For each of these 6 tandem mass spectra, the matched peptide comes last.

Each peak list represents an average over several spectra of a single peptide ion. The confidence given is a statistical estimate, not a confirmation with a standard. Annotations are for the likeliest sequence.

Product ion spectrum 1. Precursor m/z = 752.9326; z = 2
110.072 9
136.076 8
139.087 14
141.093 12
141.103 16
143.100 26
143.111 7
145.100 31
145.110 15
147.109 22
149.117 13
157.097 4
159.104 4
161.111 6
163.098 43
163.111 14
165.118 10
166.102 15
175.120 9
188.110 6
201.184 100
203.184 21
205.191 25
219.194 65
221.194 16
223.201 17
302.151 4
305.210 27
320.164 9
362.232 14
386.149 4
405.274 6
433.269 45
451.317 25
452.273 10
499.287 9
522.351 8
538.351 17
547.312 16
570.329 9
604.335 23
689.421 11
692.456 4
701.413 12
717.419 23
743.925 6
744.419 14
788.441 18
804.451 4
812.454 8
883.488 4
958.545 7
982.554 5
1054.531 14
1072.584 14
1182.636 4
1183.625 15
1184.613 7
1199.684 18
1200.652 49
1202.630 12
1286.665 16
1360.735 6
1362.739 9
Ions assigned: immonium Y (136.076); intact tag (305.210); a_1 (405.274); b_1 (433.269); y_1 (451.317); y_2 (538.351); b_2 (547.312); b_3 (604.335); a_4 (689.421); y_3 (701.413); b_4 (717.419); precursor-H2O++ (743.925); precursor-NH3++ (744.419); y_4 (788.441); b_5 (804.451); y_6 (958.545); y_7 (1072.584)
Peptide call: (itraq8)-QNGISYSK(itraq8) (prob. 99%)
Monoisotopic mass: 1503.8507 Da
Explained intensity: 27%

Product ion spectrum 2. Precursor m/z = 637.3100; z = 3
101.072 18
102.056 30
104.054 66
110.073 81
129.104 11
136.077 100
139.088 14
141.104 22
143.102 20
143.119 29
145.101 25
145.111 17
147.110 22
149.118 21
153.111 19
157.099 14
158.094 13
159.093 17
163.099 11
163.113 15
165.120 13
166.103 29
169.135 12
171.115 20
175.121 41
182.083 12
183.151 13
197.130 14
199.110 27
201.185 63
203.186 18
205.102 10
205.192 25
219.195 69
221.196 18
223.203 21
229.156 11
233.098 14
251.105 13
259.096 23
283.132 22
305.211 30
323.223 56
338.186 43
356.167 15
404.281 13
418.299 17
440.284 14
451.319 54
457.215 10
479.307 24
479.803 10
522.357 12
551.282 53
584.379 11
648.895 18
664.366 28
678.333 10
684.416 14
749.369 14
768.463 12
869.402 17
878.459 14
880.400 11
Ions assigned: immonium E (102.056); immonium M (104.054); immonium Y (136.077); y_1-NH3 (158.094); y_1 (175.121); intact tag (305.211); b_2 (551.282); b_3 (664.366); y_7 (869.402); b_5 (878.459)
Peptide call: (itraq8)-MDLVDYSEETFTR (prob. 90%)
Monoisotopic mass: 1908.9082 Da
Explained intensity: 25%

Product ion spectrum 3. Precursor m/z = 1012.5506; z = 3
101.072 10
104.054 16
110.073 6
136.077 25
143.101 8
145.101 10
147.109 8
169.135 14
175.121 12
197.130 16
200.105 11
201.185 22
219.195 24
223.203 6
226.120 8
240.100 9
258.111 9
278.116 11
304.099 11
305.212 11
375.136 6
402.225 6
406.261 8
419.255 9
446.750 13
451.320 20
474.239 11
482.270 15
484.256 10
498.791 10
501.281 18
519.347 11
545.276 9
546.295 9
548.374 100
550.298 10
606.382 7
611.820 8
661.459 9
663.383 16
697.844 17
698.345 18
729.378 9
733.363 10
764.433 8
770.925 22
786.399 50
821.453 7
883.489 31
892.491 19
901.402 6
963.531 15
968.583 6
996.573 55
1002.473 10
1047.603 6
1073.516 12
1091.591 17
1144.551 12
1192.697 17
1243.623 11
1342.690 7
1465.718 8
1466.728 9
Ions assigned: immonium Q (101.072); immonium M (104.054); immonium Y (136.077); intact tag (305.212); b_1 (406.261); y_1 (451.320); int PVYN (474.239); b_2 (519.347); int PVYNA (545.276); y_2 (548.374); b_3 (606.382); y_3 (661.459); b_5 (883.489); a_6 (968.583); b_6 (996.573); y_6 (1047.603); b_8 (1192.697)
Peptide call: (itraq8)-TISYNLPVYNAFGMIEQEIPK(itraq8) (prob. 99%)
Monoisotopic mass: 3034.6299 Da
Explained intensity: 38%

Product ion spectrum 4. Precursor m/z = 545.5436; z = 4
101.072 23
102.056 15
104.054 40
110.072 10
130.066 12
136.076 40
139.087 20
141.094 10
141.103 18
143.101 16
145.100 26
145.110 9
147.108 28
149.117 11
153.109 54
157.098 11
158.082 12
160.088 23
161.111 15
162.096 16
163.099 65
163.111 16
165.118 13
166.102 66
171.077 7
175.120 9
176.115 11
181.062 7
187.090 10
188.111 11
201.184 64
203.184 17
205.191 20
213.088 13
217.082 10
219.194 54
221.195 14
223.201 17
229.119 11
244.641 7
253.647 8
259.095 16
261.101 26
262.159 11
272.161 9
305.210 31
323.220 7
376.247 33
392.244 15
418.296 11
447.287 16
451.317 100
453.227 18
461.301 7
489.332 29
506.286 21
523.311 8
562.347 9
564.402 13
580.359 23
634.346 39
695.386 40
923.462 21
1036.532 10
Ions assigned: immonium Q (101.072); immonium E (102.056); immonium M (104.054); int TGL (272.161); intact tag (305.210); b_1 (392.244); y_1 (451.317); b_2 (506.286); y_2-H2O (562.347); y_2 (580.359); b_3 (634.346); y_3 (695.386); b_6 (923.462); b_7 (1036.532)
Peptide call: (itraq8)-SNQMTGLFSTIDEK(itraq8) (prob. 99%)
Monoisotopic mass: 2178.1452 Da
Explained intensity: 29%

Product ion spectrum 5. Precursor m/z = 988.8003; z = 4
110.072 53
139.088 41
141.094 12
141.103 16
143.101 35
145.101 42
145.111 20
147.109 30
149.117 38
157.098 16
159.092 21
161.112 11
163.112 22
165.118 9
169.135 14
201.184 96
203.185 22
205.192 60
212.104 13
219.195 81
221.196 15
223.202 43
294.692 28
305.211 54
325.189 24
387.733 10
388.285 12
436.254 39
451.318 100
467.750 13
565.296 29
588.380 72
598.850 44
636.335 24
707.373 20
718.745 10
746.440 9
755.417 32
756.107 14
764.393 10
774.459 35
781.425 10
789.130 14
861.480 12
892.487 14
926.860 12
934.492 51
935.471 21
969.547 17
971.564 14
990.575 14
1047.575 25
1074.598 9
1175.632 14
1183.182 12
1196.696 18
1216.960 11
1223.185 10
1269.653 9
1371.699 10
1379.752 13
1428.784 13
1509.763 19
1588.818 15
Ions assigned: immonium H (110.072); immonium W (159.092); y_2++ (294.692); intact tag (305.211); int PNL (325.189); y_3++ (387.733); b_1 (436.254); y_1 (451.318); y_4++ (467.750); b_2 (565.296); y_2 (588.380); b_6++ (598.850); b_3 (636.335); b_4 (707.373); b_5 (764.393); y_3 (774.459); y_4 (934.492); y_5 (1047.575); y_6 (1175.632); b_6 (1196.696); y_9 (1428.784); y_10 (1588.818)
Peptide call: (itraq8)-MEAAGK(itraq8)PTNK(itraq8)PNLVC(cam)GPVQIC(cam)WHK(itraq8) (prob. 99%)
Monoisotopic mass: 3951.1720 Da
Explained intensity: 43%

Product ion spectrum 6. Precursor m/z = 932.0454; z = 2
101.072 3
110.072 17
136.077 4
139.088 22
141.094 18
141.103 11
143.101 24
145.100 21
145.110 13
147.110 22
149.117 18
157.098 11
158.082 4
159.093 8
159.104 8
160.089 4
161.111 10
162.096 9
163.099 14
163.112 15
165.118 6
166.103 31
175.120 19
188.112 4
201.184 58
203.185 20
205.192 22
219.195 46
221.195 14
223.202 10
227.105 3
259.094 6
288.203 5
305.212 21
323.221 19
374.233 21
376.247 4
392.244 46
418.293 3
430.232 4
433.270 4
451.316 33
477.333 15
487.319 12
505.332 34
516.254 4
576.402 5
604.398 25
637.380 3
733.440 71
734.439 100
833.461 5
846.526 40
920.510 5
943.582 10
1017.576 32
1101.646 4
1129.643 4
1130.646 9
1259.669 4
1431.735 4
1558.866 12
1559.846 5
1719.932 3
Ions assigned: immonium W (159.093); intact tag (305.212); b_1 (392.244); y_1 (451.316); a_2 (477.333); b_2-H2O (487.319); b_2 (505.332); a_3 (576.402); b_3 (604.398); y_3 (637.380); b_4 (733.440); y_4 (734.439); b_5 (846.526); y_5 (920.510); b_6 (943.582); y_6 (1017.576); a_7 (1101.646); b_7 (1129.643); y_7 (1130.646); y_8 (1259.669)
Peptide call: (itraq8)-SIVELPWPGEK(itraq8) (prob. 99%)
Monoisotopic mass: 1862.0763 Da
Explained intensity: 45%

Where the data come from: Sample species: Escherichia coli. Fragmentation method: HCD.